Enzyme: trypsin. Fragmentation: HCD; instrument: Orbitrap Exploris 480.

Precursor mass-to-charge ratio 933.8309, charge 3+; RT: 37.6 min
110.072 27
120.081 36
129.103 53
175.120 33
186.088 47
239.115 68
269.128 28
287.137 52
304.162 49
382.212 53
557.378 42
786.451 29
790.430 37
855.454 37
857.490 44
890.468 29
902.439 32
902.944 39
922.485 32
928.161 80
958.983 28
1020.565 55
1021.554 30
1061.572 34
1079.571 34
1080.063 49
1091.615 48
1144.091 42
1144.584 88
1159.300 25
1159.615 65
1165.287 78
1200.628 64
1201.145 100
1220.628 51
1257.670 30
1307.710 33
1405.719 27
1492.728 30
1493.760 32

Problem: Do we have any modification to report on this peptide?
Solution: No.

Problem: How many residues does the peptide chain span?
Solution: A total of 26 residues.

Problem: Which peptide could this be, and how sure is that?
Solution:
1. GQTIIEKILSSHSGQEAYANDIVVAR, probability 99%

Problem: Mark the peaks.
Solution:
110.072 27 Imm-H
120.081 36 ?
129.103 53 ?
175.120 33 y1
186.088 47 b2
239.115 68 ?
269.128 28 b3-H2O
287.137 52 b3
304.162 49 ?
382.212 53 b4-H2O
557.378 42 y5
786.451 29 y7
790.430 37 b15++
855.454 37 ?
857.490 44 y8
890.468 29 b17++
902.439 32 y17++
902.944 39 y17++ isotope
922.485 32 ?
928.161 80 prec-NH3+++
958.983 28 y18++
1020.565 55 y9
1021.554 30 ?
1061.572 34 ?
1079.571 34 y20++
1080.063 49 y20++ isotope
1091.615 48 ?
1144.091 42 y21++
1144.584 88 y21++ isotope
1159.300 25 ?
1159.615 65 ?
1165.287 78 ?
1200.628 64 y22++
1201.145 100 ?
1220.628 51 y11
1257.670 30 ?
1307.710 33 ?
1405.719 27 y13
1492.728 30 y14
1493.760 32 ?

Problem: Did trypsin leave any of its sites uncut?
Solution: Missed cleavage count: 1; located after K7.

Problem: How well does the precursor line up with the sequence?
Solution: m/z calculated: 933.8260. Resulting error: +5.2 ppm.

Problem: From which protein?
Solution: 3-isopropylmalate dehydratase large subunit (leuC, A0A1M6ISZ5, Desulfofundulus thermosubterraneus), residues 2 to 27.

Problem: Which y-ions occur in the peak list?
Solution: y1, y5, y7, y8, y9, y11, y13, y14, y17, y18, y20, y21 and y22.